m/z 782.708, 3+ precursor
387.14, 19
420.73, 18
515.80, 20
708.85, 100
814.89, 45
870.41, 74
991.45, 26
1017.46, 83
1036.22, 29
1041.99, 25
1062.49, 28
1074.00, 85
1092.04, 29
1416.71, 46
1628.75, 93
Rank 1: VTIEM(ox)QPDPEKATQEEVEEK 0.60
Neutral mass: 2345.102 Da
Matched peaks: y8 = 991.45, y9 = 1062.49, y12 = 1416.71, y12++ = 708.85, y14 = 1628.75, y14++ = 814.89, y15-NH3++ = 870.41

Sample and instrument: Taxonomy: Arabidopsis thaliana. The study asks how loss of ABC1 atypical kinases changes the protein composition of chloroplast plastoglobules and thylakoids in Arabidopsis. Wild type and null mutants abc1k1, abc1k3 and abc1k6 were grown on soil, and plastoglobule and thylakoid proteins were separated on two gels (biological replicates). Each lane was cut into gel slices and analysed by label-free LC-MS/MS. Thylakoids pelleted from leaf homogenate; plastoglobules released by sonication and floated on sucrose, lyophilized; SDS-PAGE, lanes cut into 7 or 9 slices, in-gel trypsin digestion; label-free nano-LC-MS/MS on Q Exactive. Conditions of this sample: strain: Col-0; time: 2.5 weeks growth; medium: soil, 16 hour photoperiod. Enzyme used for proteolysis: trypsin. Tandem mass spectra were obtained on Q Exactive.